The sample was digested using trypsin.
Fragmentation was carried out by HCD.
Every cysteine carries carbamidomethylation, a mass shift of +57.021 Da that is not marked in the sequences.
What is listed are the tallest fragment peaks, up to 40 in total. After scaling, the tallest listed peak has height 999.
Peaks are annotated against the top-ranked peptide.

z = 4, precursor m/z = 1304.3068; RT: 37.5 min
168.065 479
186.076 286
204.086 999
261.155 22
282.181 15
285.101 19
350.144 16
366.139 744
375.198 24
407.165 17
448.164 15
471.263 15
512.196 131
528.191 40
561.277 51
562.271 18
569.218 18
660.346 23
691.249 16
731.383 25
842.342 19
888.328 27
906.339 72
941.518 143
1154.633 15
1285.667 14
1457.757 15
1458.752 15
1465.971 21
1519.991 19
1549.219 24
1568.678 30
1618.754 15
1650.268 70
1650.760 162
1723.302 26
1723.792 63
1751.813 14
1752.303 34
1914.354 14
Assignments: none
Best match: none found
Measured neutral mass: 5213.198 Da